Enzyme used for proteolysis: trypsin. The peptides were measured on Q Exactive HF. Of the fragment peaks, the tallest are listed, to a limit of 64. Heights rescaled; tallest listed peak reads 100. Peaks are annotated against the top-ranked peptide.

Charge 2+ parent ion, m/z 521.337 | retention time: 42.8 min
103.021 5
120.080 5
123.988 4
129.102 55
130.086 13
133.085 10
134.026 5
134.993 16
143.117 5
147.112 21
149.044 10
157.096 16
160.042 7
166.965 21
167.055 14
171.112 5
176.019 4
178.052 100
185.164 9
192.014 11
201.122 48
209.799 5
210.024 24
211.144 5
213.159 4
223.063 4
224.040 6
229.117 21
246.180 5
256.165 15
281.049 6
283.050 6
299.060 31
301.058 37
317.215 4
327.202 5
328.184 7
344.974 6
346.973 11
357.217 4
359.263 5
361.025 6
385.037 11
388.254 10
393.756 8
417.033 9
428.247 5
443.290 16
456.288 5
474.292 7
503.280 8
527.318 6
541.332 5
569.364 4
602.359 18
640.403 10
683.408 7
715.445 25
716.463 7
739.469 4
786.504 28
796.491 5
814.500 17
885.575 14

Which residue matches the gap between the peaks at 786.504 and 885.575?
A residue mass of 99.068, that of valine (V), matches the observed gap of 99.071.

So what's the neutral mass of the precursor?
The expression (m/z − 1.00728) × 2 evaluates to 1040.659 Da.

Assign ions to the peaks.
147.112,y1 +K
246.180,y2 +V
359.263,y3 +I
474.292,y4 +D
786.504,y7 +ALK
393.756,y7(2+)
885.575,y8 +V
443.290,y8(2+)
157.096,b2 +GV
256.165,b3 +V
327.202,b4 +A
683.408,b7 +LKD
796.491,b8 +I
130.086,y1-17
129.102,a2
328.184,internal-DIV
428.247,internal-ALKD

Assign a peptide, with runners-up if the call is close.
GVVALKDIVK - 0.99

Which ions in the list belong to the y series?
y1, y2, y3, y4, y7 and y8.

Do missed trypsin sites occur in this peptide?
n = 1; after K6.

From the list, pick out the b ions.
b2, b3, b4, b7 and b8.

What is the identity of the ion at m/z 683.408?
The ion observed at m/z 683.408 is b7. It represents the first 7 residues (GVVALKD), charge 1+.